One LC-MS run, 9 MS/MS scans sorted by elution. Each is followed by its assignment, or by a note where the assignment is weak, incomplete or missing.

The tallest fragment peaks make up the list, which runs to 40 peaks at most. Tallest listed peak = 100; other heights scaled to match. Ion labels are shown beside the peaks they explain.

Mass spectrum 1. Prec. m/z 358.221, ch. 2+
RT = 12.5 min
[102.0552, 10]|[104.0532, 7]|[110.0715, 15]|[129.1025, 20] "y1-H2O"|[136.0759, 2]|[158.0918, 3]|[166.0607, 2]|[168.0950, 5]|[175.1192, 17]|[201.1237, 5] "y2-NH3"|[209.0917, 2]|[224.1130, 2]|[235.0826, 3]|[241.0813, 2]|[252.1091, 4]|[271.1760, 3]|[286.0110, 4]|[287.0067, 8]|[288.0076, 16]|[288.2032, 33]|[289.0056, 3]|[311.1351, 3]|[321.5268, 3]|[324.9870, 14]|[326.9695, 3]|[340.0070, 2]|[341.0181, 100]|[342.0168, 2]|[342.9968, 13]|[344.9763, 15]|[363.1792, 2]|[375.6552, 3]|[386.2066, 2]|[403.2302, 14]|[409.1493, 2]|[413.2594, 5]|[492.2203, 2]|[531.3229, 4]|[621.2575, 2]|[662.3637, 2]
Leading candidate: TPSVIAK
Match probability: 50%
Also possible: other (prob. 50%)

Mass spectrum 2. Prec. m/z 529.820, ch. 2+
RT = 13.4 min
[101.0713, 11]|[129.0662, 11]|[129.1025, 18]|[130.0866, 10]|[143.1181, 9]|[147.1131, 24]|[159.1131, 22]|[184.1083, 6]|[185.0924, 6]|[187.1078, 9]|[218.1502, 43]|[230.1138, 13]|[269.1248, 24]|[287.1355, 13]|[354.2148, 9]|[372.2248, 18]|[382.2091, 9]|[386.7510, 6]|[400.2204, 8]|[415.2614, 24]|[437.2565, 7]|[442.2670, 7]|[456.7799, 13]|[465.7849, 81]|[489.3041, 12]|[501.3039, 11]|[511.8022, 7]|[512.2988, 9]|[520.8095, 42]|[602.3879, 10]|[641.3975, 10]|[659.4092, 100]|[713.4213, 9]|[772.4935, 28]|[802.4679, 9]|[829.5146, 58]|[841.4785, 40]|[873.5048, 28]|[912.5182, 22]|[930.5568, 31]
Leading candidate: unassigned

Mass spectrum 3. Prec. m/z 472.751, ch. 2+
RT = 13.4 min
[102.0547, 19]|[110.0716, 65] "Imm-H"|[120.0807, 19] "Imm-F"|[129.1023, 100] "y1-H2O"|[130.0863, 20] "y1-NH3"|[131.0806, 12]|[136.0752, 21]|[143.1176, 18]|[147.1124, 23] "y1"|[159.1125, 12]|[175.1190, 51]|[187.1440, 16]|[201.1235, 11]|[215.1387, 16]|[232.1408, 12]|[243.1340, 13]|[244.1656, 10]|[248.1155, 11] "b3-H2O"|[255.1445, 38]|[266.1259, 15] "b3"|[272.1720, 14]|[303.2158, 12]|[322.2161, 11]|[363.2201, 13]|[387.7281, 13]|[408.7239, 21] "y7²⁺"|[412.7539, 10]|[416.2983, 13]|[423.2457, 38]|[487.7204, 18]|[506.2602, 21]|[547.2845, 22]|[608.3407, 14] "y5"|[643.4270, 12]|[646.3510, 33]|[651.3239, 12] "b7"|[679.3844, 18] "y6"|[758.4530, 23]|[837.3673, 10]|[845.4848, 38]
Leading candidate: GAHASINFK
Match probability: 95%
Modifications: none

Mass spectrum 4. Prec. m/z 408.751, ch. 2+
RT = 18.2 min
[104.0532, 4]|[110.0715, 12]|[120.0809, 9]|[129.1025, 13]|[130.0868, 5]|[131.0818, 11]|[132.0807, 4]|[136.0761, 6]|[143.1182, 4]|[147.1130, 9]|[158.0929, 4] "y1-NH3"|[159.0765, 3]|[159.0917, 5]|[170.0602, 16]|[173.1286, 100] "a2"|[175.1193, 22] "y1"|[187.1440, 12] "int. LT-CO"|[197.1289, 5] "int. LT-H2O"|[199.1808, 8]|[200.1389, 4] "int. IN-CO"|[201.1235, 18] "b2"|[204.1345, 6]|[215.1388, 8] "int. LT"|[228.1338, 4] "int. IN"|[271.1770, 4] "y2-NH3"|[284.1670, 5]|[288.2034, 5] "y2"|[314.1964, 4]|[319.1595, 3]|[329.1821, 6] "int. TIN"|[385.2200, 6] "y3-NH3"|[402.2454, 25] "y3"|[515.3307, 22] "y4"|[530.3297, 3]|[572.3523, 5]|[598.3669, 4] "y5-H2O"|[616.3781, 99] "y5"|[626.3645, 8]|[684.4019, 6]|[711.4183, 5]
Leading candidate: SLTINIR
Match probability: 95%
Modifications: none

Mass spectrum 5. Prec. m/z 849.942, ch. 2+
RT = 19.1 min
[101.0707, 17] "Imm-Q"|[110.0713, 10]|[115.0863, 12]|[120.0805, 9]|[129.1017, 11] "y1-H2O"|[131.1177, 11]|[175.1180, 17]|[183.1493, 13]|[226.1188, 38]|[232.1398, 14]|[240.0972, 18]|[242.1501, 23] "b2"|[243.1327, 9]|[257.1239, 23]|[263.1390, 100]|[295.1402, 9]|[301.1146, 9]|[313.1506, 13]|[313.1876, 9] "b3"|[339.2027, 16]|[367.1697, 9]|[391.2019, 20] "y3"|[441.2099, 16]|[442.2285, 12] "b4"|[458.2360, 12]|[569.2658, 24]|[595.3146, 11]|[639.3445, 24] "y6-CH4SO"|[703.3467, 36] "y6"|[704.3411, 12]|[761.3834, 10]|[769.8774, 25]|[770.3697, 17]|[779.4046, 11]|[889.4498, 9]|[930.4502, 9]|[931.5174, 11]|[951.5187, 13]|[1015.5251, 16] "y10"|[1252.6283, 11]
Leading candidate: LQAELEGAALPQSPM(ox)K
Match probability: 90%
Modifications: oxidation on M15

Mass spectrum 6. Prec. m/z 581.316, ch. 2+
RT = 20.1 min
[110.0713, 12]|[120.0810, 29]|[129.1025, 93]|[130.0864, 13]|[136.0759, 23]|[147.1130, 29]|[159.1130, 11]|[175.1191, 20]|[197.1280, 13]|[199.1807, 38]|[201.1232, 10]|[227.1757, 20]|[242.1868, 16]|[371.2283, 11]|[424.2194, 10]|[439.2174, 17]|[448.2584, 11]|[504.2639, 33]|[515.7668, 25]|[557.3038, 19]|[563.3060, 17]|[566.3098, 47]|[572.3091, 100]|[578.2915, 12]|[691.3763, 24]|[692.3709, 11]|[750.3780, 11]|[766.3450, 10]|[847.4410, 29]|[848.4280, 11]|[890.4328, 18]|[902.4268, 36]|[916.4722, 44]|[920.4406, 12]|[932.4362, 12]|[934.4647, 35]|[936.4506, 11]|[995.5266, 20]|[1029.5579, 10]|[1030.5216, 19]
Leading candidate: no confident match

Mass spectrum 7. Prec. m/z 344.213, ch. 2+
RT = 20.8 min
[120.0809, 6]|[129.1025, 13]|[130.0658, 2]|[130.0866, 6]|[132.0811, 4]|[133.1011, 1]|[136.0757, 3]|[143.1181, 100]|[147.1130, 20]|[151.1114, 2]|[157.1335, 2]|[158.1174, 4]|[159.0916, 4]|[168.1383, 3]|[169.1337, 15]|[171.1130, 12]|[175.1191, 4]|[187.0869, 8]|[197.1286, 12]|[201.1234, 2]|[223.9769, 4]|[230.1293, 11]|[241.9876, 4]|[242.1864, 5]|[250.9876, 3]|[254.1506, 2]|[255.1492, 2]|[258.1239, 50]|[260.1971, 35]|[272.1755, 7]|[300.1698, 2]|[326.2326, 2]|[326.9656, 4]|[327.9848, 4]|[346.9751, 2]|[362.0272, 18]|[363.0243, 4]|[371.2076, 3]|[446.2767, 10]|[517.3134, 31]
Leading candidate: none found

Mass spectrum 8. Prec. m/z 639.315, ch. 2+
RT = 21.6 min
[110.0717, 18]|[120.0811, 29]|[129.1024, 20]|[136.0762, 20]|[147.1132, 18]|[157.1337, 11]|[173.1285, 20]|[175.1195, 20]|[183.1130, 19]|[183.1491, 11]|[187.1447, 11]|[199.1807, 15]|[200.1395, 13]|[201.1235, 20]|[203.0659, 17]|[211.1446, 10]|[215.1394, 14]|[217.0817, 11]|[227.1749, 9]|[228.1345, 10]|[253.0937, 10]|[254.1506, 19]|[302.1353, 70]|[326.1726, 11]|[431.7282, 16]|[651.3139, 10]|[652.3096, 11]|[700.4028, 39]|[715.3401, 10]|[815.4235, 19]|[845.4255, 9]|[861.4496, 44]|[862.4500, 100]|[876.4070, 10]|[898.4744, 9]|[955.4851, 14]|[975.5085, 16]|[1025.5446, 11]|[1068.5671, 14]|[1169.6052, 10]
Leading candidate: unidentified

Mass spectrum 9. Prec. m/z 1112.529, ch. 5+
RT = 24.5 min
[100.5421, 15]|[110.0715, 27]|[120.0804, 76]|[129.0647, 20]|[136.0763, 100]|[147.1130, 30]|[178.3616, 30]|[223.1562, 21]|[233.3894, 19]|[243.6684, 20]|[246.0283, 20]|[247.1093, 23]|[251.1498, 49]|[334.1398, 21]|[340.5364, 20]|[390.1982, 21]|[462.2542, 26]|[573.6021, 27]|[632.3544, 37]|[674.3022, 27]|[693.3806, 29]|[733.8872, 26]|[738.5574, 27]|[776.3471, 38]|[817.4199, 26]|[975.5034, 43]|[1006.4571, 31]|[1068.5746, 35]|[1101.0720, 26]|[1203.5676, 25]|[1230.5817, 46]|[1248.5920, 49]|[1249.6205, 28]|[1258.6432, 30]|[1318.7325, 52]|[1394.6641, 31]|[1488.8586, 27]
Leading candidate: none found

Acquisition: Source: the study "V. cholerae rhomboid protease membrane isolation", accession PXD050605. Sample species: Vibrio cholerae O1 biovar El Tor str. N16961. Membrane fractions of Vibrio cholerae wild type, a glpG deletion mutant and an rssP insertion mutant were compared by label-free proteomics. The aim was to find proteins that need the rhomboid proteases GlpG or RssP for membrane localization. The sample: strain: N16961; material: membrane fraction; fraction: gel band 10. Protease for the digest: trypsin. The instrument was Orbitrap Fusion Lumos.